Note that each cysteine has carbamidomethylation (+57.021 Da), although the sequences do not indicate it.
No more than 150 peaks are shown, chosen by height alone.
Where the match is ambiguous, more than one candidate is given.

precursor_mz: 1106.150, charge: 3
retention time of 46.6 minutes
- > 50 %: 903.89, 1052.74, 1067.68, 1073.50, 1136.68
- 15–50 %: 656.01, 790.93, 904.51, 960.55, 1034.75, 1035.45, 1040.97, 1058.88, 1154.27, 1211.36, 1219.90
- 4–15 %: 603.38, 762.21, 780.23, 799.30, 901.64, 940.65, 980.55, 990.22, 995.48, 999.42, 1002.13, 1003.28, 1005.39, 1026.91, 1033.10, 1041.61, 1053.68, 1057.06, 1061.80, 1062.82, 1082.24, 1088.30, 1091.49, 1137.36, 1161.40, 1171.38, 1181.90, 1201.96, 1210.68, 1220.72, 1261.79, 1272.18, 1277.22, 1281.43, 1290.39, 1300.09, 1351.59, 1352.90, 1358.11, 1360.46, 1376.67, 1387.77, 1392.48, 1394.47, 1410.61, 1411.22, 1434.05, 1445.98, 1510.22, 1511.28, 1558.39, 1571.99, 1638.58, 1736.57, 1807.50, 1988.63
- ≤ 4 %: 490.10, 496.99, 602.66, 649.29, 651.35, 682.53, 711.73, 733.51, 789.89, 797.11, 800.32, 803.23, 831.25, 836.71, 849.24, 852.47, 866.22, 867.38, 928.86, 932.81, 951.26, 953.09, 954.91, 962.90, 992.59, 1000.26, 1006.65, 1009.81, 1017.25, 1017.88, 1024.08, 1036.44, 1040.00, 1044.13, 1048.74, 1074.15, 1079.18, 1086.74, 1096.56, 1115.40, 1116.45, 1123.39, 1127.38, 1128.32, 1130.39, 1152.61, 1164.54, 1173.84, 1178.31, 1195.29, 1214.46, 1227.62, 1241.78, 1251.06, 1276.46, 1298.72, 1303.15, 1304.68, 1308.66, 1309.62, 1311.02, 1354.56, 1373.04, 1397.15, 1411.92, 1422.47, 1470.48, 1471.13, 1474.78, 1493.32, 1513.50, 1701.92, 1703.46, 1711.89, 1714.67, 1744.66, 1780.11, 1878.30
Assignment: TVS[Phospho]ETS[Phospho]LS[Phospho]PAPSLPEAAQRPEEPVPEAMR
Confidence: 0.40
Other candidates: T[Phospho]VSETS[Phospho]LS[Phospho]PAPSLPEAAQRPEEPVPEAMR 0.25; TVS[Phospho]ET[Phospho]SLS[Phospho]PAPSLPEAAQRPEEPVPEAMR 0.15; T[Phospho]VSET[Phospho]SLS[Phospho]PAPSLPEAAQRPEEPVPEAMR 0.10
The peaks do not settle the modification site.
Taxon: Mus musculus
Fragment assignments for the leading candidate: 603.38 y5, 656.01 y11^2 or b11^2, 780.23 b7-98, 790.93 y14^2, 799.30 y7, 800.32 y7 13C, 903.89 y16^2, 954.91 b18-98^2, 960.55 y17^2, 1033.10 b19-98^2, 1052.74 y19^2, 1073.50 precursor-98^3, 1082.24 b19^2, 1088.30 y20^2, 1115.40 b10-98, 1116.45 b10-98 13C, 1136.68 y21^2, 1154.27 y10, 1171.38 y22-98^2, 1210.68 b22-98^2, 1211.36 y22-18^2, 1219.90 y22^2, 1360.46 y24^2, 1410.61 y25^2, 1638.58 b15-98, 1736.57 b15

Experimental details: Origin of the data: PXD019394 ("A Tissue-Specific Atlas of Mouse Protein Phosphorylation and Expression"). The sample derives from Mus musculus. The sample: run type: fraction series; material: testis; extract: phosphopeptides, SCX-IMAC enrichment; fraction: 2. Protein digestion was performed with trypsin. The instrument in this experiment was LTQ Orbitrap; ions were fragmented by CID. Fragment m/z values are accurate only to about 0.5.